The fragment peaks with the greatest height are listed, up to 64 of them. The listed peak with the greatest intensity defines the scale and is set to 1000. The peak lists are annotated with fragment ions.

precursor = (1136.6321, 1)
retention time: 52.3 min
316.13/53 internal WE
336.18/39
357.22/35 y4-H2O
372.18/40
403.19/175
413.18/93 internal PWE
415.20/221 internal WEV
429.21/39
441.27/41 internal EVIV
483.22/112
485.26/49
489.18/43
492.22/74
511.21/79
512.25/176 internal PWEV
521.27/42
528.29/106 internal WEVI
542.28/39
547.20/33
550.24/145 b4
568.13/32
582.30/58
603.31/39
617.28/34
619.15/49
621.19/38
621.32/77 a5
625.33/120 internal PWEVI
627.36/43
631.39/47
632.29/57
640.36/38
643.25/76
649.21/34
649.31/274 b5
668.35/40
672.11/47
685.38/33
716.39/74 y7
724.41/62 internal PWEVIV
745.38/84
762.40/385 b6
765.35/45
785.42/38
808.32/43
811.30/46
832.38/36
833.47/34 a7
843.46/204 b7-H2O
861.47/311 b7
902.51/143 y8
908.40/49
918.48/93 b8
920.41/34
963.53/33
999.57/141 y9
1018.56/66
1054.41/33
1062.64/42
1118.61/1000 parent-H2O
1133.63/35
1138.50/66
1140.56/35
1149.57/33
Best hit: HPWEVIVGTV
Posterior probability: 99%
Modifications: none
Chemical formula: C54H81N13O14
Monoisotopic mass: 1135.6026 Da
Intensity explained: 64%
Cleavages seen: 8 of 9
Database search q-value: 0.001
Protein: 3-hydroxy-3-methylglutaryl-coenzyme A reductase (HMGCR, P04035)
Location: 16-25
Order not shown by the fragments: T9-V10

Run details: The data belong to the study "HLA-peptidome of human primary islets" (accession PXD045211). The sample is from Homo sapiens. The sample: material: pancreatic islets; clinical group: non-diabetic donor; treatment: none (untreated); extract: HLA class I-bound peptides (W6/32 immunoprecipitation). Digestion: none; peptides measured without protease treatment. Mass spectrometer used: timsTOF SCP.